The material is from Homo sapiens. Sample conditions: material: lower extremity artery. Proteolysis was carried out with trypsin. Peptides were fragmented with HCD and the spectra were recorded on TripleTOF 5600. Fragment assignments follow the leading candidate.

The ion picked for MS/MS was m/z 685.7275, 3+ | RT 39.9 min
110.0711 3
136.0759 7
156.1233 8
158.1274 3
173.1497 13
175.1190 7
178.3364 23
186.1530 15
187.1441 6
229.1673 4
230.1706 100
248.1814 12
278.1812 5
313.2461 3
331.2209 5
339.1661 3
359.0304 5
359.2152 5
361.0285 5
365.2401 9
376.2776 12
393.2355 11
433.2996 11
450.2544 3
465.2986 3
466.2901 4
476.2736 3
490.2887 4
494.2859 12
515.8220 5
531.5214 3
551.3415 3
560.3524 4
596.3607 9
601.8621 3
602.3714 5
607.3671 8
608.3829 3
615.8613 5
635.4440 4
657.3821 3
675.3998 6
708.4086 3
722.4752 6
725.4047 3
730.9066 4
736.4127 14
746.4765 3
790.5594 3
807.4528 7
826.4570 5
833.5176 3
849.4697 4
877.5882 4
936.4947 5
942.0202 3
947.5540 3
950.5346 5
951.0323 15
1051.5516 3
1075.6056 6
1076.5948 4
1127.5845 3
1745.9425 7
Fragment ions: y1 +K[+229.1629] = 376.2776, y3 +GK[+229.1629] = 790.5594, y4 +S = 877.5882, y6^2+ +NQ = 560.3524, b1 +[+229.1629]-Y = 393.2355, b2 +T = 494.2859, b3 +I = 607.3671, b4 +E = 736.4127, b5 +A = 807.4528, b6 +E = 936.4947, y6-H2O^2+ = 551.3415, y7-H2O^2+ = 615.8613, b2-H2O = 476.2736, a1 = 365.2401, a2 = 466.2901, Y immonium = 136.0759, tag ion = 230.1706
Match: [+229.1629]-YTIEAENQSGK[+229.1629]K[+229.1629], very strong
Mass error: -0.5 ppm
Cleavages seen: 9 of 11
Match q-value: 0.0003
From protein: Titin (TTN, Q8WZ42)
Measured neutral mass: 2054.161 Da
Order not shown by the fragments: N7-Q8, G10-K11